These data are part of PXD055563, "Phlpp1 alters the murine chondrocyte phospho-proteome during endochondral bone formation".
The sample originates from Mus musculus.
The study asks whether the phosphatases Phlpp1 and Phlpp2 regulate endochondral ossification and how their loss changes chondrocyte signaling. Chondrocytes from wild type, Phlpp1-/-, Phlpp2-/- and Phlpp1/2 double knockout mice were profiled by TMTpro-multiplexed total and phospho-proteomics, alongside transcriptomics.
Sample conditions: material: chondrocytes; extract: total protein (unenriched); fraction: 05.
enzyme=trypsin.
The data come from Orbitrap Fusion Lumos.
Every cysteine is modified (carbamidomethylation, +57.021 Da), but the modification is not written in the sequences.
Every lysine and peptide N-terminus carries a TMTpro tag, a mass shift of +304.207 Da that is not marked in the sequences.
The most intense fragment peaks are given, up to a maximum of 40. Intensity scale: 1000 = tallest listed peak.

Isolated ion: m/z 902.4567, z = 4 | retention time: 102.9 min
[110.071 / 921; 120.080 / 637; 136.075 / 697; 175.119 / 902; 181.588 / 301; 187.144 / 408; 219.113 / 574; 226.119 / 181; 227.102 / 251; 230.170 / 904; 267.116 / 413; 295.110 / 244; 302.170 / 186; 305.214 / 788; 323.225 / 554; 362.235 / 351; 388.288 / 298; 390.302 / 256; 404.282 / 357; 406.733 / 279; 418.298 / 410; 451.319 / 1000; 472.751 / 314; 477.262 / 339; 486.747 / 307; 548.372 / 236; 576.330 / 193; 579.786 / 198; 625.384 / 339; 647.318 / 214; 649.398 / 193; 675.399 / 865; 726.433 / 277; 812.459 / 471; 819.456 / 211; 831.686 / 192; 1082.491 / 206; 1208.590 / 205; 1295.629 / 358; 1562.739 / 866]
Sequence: GDVVHCWYTGTLPDGTVFDTNIQTSSK
Reliability: 0.90
PTMs: only the fixed ones
Chemical formula: C147[13C]14H246N36[15N]4O51S
Calculated monoisotopic mass: 3605.7957 Da
Share of listed intensity explained: 50%
Bonds covered: 10 of 26
From protein: Peptidyl-prolyl cis-trans isomerase FKBP3 (Fkbp3, Q62446)
Residues: 128-154
Assignments:
451.319  y1
110.071  imm(H)
1562.739  b11-H2O
675.399  b4
305.214  intact tag
136.075  imm(Y)
120.080  imm(F)
812.459  b5
362.235  b1
625.384  y3
477.262  b2
486.747  b6^2
406.733  b5^2
726.433  y4
579.786  b7^2
576.330  b3